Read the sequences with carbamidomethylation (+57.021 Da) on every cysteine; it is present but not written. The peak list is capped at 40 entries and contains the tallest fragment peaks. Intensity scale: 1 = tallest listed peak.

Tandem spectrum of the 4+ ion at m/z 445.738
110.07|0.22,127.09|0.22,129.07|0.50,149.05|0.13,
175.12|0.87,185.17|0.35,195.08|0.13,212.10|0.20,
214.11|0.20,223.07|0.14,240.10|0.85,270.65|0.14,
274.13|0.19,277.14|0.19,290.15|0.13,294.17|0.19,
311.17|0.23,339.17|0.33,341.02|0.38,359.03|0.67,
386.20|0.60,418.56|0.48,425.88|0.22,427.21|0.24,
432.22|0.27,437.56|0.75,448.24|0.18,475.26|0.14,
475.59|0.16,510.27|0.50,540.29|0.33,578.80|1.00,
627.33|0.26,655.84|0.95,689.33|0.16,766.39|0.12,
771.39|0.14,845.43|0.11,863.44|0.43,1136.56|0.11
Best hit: EQVIGPHRPPELHDR
How sure: high
Modified residues: none
Molecular formula: C77H122N26O23
Intensity explained: 72%
Protein match: Cytochrome P450 2B6 (CYP2B6, P20813)
Species: Homo sapiens
Precursor neutral mass: 1778.923 Da
Order taken from the database: E1-V3, P10-E11
Marked peaks:
imm. H 110.07
y_1 175.12
y_3++ 214.11
b_2-H2O 240.10
y_4++ 270.65
y_2 290.15
int. HR 294.17
b_3-H2O 339.17
y_9+++ 386.20
y_10+++ 418.56
y_3 427.21
y_7++ 432.22
y_11+++ 437.56
int. GPHR 448.24
y_12+++ 475.26
y_12+++ isotope 475.59
y_8++ 510.27
y_4 540.29
y_9++ 578.80
y_10++ 627.33
y_11++ 655.84
int. PPELHD 689.33
y_6 766.39
y_7-H2O 845.43
y_7 863.44

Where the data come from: Sample origin: Homo sapiens. Fragmentation mode: HCD.